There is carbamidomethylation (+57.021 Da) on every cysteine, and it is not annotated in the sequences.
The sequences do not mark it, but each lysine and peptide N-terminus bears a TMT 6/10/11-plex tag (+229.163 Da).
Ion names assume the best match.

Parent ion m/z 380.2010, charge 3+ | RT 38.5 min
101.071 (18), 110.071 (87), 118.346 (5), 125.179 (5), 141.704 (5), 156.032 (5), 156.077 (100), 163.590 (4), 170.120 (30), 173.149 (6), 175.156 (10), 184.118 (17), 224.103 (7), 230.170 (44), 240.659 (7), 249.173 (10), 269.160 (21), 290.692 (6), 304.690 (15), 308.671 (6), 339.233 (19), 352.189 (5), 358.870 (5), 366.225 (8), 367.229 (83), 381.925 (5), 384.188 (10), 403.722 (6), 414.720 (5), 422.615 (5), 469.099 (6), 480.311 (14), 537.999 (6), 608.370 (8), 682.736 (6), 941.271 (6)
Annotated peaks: 101.071 (Imm-Q); 110.071 (Imm-H); 156.077 (y1); 184.118 (b1++); 230.170 (cleaved tag); 240.659 (b2++); 269.160 (y2); 304.690 (b3++); 339.233 (a1); 358.870 (precursor-CH4SO+++); 367.229 (b1); 384.188 (y3); 480.311 (b2); 608.370 (b3)
Suggested sequence: HLQM(ox)DIH
Match probability: 0.99
Modifications: oxidation on M4
Elemental formula: C46[13C]4H80N13[15N]O14S
Calculated monoisotopic mass: 1137.5804 Da
Precursor error: +0.7 ppm
Explained intensity: 74%
Bond coverage: 6 of 6

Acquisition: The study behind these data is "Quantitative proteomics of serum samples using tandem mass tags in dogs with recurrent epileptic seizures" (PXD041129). Derived from Canis lupus. The digest was prepared with trypsin. The instrument was Q Exactive.